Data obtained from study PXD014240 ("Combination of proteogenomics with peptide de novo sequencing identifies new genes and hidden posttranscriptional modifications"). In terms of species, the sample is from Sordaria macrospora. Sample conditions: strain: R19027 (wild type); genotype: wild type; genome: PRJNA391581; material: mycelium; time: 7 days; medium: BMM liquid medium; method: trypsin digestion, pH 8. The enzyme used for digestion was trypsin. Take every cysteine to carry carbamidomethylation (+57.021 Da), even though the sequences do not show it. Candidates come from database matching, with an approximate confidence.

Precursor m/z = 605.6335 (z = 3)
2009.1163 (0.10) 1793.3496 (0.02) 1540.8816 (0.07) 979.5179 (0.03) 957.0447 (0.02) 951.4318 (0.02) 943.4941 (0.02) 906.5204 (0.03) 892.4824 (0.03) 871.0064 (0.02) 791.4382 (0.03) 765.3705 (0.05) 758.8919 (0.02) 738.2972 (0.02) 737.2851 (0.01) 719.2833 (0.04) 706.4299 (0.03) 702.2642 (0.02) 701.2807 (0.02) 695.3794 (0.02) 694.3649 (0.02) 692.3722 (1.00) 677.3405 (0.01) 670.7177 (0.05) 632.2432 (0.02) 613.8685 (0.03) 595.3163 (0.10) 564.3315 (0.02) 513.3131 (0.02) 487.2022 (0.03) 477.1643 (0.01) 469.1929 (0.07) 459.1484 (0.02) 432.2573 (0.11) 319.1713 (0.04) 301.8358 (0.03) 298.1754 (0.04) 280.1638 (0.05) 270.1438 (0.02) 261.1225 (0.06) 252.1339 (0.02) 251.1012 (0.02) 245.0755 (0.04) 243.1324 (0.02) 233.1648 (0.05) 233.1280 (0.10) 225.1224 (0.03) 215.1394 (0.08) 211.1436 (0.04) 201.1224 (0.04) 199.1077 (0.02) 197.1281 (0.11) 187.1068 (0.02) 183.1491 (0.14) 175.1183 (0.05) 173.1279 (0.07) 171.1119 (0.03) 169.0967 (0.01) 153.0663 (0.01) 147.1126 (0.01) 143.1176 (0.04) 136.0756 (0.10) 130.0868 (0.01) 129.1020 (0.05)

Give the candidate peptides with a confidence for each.
EIEDYSVSTVPYLGSR 99%

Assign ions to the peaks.
175.1183 = y1, 319.1713 = y3, 432.2573 = y4, 595.3163 = y5, 692.3722 = y6, 791.4382 = y7, 892.4824 = y8, 979.5179 = y9, 243.1324 = b2, 487.2022 = b4, 737.2851 = b6, 225.1224 = b2-H2O, 469.1929 = b4-H2O, 719.2833 = b6-H2O, 215.1394 = a2, 143.1176 = internal LG-CO, 169.0967 = internal SV-H2O, 171.1119 = internal LG, 173.1279 = internal TV-CO, 187.1068 = internal SV, 197.1281 = internal VP, 201.1224 = internal TV, 233.1280 = internal PY-CO, 245.0755 = internal ED, 251.1012 = internal YS, 261.1225 = internal PY, 280.1638 = internal TVP-H2O, 298.1754 = internal TVP, 136.0756 = imm Y